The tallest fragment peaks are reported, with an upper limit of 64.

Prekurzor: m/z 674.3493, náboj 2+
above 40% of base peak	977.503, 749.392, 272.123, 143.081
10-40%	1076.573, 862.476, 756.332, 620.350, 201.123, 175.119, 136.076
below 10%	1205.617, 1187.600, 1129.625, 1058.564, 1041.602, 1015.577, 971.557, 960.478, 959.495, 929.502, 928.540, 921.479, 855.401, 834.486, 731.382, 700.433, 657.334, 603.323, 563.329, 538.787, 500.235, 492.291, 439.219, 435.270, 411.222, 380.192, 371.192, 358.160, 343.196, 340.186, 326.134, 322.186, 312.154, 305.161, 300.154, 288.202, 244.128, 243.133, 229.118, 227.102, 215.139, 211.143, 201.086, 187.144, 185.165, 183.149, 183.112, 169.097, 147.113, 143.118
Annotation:
| m/z | ion |
|---|---|
| 175.12 | y1 |
| 322.19 | y2 |
| 435.27 | y3 |
| 492.29 | y4 |
| 563.33 | y5 |
| 620.35 | y6 |
| 749.39 | y7 |
| 862.48 | y8 |
| 977.50 | y9 |
| 1076.57 | y10 |
| 538.79 | y10(2+) |
| 1205.62 | y11 |
| 143.08 | b2 |
| 272.12 | b3 |
| 371.19 | b4 |
| 305.16 | y2-17 |
| 731.38 | y7-18 |
| 959.50 | y9-18 |
| 960.48 | y9-17 |
| 1058.56 | y10-18 |
| 1187.60 | y11-18 |
| 244.13 | a3 |
| 343.20 | a4 |
| 201.09 | internal-AE |
| 215.14 | internal-LE-28 |
| 243.13 | internal-LE |
| 300.15 | internal-AEV |
| 358.16 | internal-DLE |
Peptide: AAEVDLEGAGLFR - near certain, 99%
Mods: none; Chemical formula: C59H94N16O20; Precursor mass error: +0.8 ppm; Share of listed intensity explained: 72%; Order not shown by the fragments: none
Probably co-isolated: VERGKLPINSEVEILGIR [z=3] - b2 229.12, y2 288.20, y6 700.43, y8 928.54, y9 1015.58, y10 1129.63

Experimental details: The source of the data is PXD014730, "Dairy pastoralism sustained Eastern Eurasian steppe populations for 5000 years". Dental calculus demineralized, proteins extracted with a modified SP3 protocol, digested and analysed by LC-MS/MS on a Thermo Q Exactive. Sample details: organism: Homo sapiens (ancient); material: dental calculus; extract: demineralized, SP3 protein extraction. Enzyme used for proteolysis: trypsin. The measurements were made on Q Exactive.